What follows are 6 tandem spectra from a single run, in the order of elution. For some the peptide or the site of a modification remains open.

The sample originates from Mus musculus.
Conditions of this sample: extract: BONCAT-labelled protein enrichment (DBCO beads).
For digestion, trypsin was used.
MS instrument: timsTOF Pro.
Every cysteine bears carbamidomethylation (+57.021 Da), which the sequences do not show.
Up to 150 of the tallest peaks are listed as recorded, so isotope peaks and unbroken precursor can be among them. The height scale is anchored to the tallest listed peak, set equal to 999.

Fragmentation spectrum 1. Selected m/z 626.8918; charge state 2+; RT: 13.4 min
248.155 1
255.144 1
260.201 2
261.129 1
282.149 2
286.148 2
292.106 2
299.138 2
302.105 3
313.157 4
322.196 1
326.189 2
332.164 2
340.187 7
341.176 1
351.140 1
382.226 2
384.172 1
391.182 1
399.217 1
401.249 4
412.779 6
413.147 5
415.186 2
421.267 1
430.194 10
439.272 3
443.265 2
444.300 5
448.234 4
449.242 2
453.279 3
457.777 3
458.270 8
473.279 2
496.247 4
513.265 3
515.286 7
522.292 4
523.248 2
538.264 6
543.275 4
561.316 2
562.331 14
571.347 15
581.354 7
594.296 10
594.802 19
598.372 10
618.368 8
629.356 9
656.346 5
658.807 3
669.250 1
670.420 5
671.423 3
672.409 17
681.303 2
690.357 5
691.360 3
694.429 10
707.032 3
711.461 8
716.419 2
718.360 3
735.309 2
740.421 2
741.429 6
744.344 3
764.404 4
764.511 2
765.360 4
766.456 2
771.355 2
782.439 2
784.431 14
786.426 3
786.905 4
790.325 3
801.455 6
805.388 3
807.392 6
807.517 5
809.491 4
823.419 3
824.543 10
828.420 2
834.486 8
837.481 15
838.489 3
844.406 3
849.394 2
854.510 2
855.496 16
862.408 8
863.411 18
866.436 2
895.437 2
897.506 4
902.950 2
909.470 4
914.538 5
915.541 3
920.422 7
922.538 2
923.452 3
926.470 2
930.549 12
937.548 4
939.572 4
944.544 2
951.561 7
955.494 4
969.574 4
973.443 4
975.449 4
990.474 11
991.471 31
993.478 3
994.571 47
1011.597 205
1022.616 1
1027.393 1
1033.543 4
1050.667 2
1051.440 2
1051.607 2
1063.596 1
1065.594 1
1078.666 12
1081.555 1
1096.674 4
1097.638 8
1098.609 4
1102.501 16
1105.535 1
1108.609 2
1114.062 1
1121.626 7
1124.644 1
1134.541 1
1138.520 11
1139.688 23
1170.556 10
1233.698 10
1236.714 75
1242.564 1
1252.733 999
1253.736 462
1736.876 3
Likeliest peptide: LKPLEVELRR
Conf.: strong
Other candidates: none in contention
Assigned peaks:
- y3, 444.300
- y5, 672.409
- y6, 801.455
- y7, 914.538
- y7^2+, 457.777
- y8, 1011.597
- y9, 1139.688
- b7, 809.491
- b9, 1078.666
- y6-NH3, 784.431
- y7-NH3, 897.506
- y8-NH3, 994.571
- b8-NH3^2+, 453.279
- a9, 1050.667
- precursor-NH3^2+, 618.368
- y7 isotope, 915.541

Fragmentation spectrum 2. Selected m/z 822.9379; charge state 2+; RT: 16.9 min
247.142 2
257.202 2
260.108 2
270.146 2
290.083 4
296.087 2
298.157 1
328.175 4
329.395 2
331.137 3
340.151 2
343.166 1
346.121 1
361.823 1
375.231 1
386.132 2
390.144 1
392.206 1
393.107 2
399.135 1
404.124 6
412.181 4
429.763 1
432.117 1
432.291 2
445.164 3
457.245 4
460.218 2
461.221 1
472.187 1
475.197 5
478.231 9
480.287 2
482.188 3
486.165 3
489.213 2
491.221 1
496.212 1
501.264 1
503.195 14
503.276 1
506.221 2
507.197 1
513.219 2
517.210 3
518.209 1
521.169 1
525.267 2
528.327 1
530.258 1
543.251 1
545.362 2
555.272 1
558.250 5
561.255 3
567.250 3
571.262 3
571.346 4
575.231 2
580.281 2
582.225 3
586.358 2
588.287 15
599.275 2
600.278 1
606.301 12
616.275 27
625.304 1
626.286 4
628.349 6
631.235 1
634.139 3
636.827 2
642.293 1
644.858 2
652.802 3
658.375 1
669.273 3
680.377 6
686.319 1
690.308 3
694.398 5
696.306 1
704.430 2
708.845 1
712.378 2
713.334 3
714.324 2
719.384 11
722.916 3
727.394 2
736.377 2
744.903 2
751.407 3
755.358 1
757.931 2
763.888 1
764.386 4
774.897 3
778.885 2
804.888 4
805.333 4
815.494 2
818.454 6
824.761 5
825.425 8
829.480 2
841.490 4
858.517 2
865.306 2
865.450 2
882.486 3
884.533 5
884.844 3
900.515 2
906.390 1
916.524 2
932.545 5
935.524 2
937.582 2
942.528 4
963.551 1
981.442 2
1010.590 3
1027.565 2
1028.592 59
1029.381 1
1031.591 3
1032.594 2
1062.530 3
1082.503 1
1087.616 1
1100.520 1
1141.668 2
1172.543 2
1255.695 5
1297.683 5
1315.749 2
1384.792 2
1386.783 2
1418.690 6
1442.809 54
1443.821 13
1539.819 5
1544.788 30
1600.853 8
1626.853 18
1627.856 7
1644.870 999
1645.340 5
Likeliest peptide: SDQNLQTALELTRR
Conf.: weak
Other candidates: none in contention
Assigned peaks:
- y4, 545.362
- y7, 858.517
- y7^2+, 429.763
- y8^2+, 480.287
- y9, 1087.616
- y12, 1442.809
- b4, 445.164
- b5, 558.250
- b6, 686.319
- b10, 1100.520
- y4-NH3, 528.327
- y7-NH3, 841.490
- y8-NH3, 942.528
- y13-H2O, 1539.819
- b6-NH3, 669.273
- b10-H2O, 1082.503
- a5, 530.258
- precursor, 1644.870
- y12 isotope, 1443.821

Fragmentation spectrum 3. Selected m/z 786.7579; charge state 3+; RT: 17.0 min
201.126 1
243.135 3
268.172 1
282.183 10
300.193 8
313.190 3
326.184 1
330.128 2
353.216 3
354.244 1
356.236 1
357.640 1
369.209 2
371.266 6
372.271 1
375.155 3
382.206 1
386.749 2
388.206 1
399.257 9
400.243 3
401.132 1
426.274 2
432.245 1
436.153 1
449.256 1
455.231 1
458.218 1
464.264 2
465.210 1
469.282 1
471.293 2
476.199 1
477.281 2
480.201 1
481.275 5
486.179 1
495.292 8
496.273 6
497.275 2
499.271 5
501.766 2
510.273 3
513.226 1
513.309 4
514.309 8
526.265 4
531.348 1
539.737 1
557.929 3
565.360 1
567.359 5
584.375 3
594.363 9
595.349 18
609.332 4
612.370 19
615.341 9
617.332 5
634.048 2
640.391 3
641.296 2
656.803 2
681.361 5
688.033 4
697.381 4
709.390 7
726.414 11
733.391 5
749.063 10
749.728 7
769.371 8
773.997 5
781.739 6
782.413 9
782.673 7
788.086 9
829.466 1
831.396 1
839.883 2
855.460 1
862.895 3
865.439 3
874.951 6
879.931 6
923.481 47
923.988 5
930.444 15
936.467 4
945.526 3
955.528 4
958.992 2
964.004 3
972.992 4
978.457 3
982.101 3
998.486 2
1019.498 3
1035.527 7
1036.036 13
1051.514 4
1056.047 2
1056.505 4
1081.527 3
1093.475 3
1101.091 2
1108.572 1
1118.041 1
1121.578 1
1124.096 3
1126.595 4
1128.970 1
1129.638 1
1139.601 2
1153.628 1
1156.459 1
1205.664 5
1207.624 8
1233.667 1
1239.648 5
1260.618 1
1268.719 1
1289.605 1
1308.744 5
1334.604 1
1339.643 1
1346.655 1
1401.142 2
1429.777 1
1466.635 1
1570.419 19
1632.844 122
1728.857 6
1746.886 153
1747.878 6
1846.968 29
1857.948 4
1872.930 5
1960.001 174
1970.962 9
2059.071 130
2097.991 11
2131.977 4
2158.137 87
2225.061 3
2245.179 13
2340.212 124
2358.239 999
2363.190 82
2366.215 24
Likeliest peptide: ISVVNVNPTNIRPHSDTPEIR
Conf.: strong
Other candidates: none in contention
Assigned peaks:
- y5, 615.341
- y9, 1051.514
- y9^2+, 526.265
- y10, 1207.624
- y14, 1632.844
- y15, 1746.886
- y16^2+, 923.481
- y17, 1960.001
- y18, 2059.071
- y19, 2158.137
- y20, 2245.179
- y20^3+, 749.063
- b2, 201.126
- b3, 300.193
- b4, 399.257
- b6, 612.370
- b7, 726.414
- b19^2+, 1036.036
- y15-NH3^2+, 865.439
- b3-H2O, 282.183
- b5-H2O, 495.292
- b5-NH3, 496.273
- b6-H2O, 594.363
- b6-NH3, 595.349
- b7-NH3, 709.390
- a4, 371.266
- a6, 584.375
- precursor, 2358.239
- a4 isotope, 372.271
- b5-NH3 isotope, 497.275
- y16^2+ isotope, 923.988
- y15 isotope, 1747.878

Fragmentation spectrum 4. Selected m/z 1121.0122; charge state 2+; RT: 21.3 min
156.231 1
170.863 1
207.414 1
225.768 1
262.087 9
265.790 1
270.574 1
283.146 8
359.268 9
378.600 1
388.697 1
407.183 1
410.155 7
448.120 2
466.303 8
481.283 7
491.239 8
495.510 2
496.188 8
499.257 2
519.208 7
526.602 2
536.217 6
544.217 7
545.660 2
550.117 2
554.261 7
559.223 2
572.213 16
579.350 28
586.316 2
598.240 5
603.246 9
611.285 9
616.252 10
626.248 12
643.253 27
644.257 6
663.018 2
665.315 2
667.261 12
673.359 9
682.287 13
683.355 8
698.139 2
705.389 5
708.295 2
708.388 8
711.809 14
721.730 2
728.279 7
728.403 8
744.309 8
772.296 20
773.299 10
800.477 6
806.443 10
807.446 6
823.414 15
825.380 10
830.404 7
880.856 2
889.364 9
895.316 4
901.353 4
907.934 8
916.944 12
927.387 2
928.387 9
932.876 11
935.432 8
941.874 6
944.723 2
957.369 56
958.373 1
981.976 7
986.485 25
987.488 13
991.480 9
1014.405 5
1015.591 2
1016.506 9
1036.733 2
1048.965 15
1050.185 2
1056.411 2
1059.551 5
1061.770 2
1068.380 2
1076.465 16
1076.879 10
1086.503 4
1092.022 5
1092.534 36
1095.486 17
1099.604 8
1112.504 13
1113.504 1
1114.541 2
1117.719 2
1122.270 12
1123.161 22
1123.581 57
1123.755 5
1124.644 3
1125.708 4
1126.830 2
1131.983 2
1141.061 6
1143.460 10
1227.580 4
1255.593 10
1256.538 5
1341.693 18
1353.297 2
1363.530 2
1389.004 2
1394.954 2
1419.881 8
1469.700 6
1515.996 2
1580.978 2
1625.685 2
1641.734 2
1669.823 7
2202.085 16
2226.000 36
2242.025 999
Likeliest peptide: TCFYAEQGGQIYDEGYLVK
Conf.: strong
Other candidates: none in contention
Assigned peaks:
- y3, 359.268
- y5, 579.350
- y6, 708.388
- y7, 823.414
- y8, 986.485
- y12, 1341.693
- y13, 1469.700
- y15, 1669.823
- y16^2+, 916.944
- b2, 262.087
- b4, 572.213
- b5, 643.253
- b6, 772.296
- b8, 957.369
- b9, 1014.405
- y16-H2O^2+, 907.934
- y17-NH3^2+, 981.976
- precursor-NH3^2+, 1112.504
- b5 isotope, 644.257
- b6 isotope, 773.299
- b8 isotope, 958.373
- y8 isotope, 987.488

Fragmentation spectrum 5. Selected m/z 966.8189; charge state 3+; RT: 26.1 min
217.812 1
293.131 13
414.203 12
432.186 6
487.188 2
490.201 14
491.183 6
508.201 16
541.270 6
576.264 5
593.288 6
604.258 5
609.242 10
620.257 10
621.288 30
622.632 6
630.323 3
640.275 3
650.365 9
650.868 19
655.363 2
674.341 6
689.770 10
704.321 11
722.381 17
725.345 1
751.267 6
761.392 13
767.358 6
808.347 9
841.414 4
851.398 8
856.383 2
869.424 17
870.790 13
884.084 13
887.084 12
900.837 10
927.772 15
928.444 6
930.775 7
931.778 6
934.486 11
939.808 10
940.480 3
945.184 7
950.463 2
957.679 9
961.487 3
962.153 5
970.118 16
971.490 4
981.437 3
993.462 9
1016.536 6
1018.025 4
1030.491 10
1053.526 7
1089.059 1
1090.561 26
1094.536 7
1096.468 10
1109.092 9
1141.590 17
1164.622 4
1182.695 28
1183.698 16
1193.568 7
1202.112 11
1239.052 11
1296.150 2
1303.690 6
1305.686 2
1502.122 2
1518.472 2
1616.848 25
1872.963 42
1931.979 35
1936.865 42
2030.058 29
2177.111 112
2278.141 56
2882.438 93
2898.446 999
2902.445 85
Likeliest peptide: YETNLTFVGCVGM(ox)LDPPRIEVASSVK
Conf.: weak
Other candidates: none in contention
Assigned peaks:
- y11, 1182.695
- y19, 2030.058
- y20, 2177.111
- y20^2+, 1089.059
- y21, 2278.141
- y24^2+, 1303.690
- b4, 508.201
- b5, 621.288
- b4-H2O, 490.201
- b4-NH3, 491.183
- b5-NH3, 604.258
- b6-H2O, 704.321
- b7-H2O, 851.398
- b8-H2O, 950.463
- precursor, 2898.446
- y11 isotope, 1183.698

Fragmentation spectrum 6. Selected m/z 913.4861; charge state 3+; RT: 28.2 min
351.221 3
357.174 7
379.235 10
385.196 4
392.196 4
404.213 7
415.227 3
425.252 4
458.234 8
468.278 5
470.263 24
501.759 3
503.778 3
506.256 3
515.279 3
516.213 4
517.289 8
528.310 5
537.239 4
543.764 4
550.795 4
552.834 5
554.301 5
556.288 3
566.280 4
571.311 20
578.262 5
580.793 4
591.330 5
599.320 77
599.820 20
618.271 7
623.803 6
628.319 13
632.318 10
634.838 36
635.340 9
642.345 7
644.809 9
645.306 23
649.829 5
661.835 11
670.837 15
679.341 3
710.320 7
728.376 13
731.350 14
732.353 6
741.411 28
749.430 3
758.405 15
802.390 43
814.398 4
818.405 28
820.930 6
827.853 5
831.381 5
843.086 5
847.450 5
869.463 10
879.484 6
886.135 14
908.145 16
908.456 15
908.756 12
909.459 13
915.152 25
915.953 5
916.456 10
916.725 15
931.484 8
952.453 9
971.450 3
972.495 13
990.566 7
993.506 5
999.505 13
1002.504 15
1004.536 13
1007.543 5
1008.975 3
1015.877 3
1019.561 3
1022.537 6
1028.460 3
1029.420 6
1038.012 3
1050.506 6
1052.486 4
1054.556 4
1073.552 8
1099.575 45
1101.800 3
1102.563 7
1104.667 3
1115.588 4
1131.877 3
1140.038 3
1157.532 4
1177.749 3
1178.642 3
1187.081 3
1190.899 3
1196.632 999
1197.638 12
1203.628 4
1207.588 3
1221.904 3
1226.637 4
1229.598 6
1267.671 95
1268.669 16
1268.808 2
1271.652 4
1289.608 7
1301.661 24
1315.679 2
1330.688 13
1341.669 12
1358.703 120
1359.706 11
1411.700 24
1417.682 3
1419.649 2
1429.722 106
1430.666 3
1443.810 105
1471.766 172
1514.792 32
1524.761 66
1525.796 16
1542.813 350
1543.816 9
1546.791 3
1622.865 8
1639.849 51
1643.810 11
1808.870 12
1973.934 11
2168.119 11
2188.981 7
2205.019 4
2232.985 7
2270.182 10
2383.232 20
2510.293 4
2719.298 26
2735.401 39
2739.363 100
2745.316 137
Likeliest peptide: INELTGIKESDTGLAPPALWDLAADK
Conf.: strong
Other candidates: none in contention
Assigned peaks:
- y4, 404.213
- y5, 517.289
- y6, 632.318
- y7, 818.405
- y8, 931.484
- y9^2+, 501.759
- y10, 1099.575
- y11, 1196.632
- y12, 1267.671
- y19^2+, 999.505
- y21, 2168.119
- b3, 357.174
- b4, 470.263
- b5, 571.311
- b6, 628.319
- b7, 741.411
- b12, 1301.661
- b13, 1358.703
- b14, 1471.766
- b15, 1542.813
- b16, 1639.849
- b23^2+, 1203.628
- y11-H2O, 1178.642
- b13-NH3, 1341.669
- b13-H2O^2+, 670.837
- b15-H2O, 1524.761
- b15-NH3, 1525.796
- b21-H2O^2+, 1102.563
- a13, 1330.688
- internal LAPP, 379.235
- y11 isotope, 1197.638
- y12 isotope, 1268.669
- b13 isotope, 1359.706
- b15 isotope, 1543.816